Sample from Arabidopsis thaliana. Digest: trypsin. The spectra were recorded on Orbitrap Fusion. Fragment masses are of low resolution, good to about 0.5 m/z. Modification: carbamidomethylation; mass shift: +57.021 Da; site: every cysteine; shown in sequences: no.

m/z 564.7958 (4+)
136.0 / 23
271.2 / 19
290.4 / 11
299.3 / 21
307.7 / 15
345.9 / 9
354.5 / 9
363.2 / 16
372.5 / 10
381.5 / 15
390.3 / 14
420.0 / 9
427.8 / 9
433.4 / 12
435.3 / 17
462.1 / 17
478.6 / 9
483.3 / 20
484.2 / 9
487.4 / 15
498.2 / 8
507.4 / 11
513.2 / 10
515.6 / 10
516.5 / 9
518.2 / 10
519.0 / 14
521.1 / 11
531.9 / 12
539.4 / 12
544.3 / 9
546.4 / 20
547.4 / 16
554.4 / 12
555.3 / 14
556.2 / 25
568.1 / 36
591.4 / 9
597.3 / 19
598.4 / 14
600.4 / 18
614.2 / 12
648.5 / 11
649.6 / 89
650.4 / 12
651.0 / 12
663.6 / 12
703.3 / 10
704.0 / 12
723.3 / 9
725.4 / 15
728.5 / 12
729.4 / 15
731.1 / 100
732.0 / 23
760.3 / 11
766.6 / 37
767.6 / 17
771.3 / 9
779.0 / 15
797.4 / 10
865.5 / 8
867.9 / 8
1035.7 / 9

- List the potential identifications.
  {"RNPDNQAYYVLGHKTPNIR": "99%"}

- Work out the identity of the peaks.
  271.2 is b2, 299.3 is b5²⁺, 433.4 is y7²⁺ or y11³⁺, 483.3 is b4, 484.2 is b4 isotope, 568.1 is y10²⁺, 597.3 is b5, 600.4 is y5, 649.6 is y11²⁺, 725.4 is b6, 728.5 is y6, 731.1 is y12²⁺, 766.6 is y13²⁺, 865.5 is y7, 1035.7 is y9

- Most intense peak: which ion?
  At m/z 731.1: y12²⁺, corresponding to the last 12 residues (YYVLGHKTPNIR), charge 2+.

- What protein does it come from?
  Calcium-dependent protein kinase 5 (CPK5, Q38871), residues 76 to 94; the same sequence is also encoded elsewhere (other genes: 2).

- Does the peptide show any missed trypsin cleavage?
  The missed-cleavage count is 2, with no cut after R1 and K14.